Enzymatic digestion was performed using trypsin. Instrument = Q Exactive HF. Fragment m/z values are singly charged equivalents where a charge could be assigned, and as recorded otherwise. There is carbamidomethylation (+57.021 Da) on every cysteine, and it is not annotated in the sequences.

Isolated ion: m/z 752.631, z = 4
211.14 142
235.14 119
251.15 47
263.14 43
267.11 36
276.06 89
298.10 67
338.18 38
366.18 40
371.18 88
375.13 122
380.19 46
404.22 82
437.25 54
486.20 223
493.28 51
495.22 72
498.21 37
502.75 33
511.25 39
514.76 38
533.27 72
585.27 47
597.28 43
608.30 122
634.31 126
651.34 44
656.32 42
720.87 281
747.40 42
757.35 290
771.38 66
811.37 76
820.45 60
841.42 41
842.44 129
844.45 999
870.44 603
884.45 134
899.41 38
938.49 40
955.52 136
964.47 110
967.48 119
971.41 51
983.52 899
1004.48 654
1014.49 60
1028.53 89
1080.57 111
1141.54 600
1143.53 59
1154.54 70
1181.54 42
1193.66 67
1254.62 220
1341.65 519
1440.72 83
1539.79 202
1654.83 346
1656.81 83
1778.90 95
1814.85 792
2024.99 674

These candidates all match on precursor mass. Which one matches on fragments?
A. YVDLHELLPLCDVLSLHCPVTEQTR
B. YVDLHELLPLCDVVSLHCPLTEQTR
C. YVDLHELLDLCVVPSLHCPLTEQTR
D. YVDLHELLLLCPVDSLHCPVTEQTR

B: YVDLHELLPLCDVVSLHCPLTEQTR. Matched b and y ions per candidate: 17 for A, 23 for B, 15 for C and 10 for D.

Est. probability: 0.99
Interpreted peaks: 211.14 (int(LP)) | 235.14 (a2) | 251.15 (int(LH)) | 263.14 (b2) | 267.11 (int(HE)) | 276.06 (int(CD)) | 298.10 (int(HC)) | 338.18 (int(SLH)) | 366.18 (int(DLH)) | 371.18 (int(PLC)) | 375.13 (int(CDV)) | 380.19 (int(LHE)) | 404.22 (y3) | 437.25 (int(VSLH)) | 486.20 (int(PLCD)) | 493.28 (int(LHEL)) | 495.22 (int(DLHE)) | 498.21 (int(SLHC)) | 502.75 (y8²⁺) | 533.27 (y4) | 585.27 (int(PLCDV)) | 634.31 (y5) | 720.87 (y12²⁺) | 747.40 (y6) | 757.35 (b6) | 842.44 (a7) | 844.45 (y7) | 870.44 (b7) | 899.41 (y15-NH3²⁺) | 955.52 (a8) | 964.47 (y16²⁺) | 983.52 (b8) | 1004.48 (y8) | 1080.57 (b9) | 1141.54 (y9) | 1193.66 (b10) | 1254.62 (y10) | 1341.65 (y11) | 1440.72 (y12) | 1539.79 (y13) | 1654.83 (y14) | 1814.85 (y15) | 2024.99 (y17)